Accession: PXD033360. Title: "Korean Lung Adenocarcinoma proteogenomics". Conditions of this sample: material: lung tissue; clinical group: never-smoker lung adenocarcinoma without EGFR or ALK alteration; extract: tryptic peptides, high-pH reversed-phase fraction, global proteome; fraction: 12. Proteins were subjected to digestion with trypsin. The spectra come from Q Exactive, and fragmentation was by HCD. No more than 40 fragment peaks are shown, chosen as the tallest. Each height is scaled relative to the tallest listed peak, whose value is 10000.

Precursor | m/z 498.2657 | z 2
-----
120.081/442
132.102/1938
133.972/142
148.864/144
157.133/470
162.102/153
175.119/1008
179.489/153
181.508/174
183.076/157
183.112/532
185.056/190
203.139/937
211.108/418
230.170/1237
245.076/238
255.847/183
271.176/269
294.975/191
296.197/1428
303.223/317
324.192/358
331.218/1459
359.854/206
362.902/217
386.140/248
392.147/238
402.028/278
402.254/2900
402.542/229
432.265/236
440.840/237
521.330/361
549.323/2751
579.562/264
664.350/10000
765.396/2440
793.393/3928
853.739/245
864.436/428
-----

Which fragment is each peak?
y1 132.102 | y2 203.139 | b1 331.218 | b2 402.254 | b3 549.323 | b4 664.350 | b5 793.393 | b6 864.436 | a1 303.223 | a3 521.330 | a5 765.396 | internal DE 245.076 | internal FDE 392.147 | immonium F 120.081 | tag ion 230.170

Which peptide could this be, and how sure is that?
[TMT6plex]-TAFDEAI
Assignment confidence: secure

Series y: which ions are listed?
y1 and y2.

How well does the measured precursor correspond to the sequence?
The error is -0.6 ppm relative to the theoretical m/z of 498.2660.

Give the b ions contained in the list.
b1, b2, b3, b4, b5 and b6.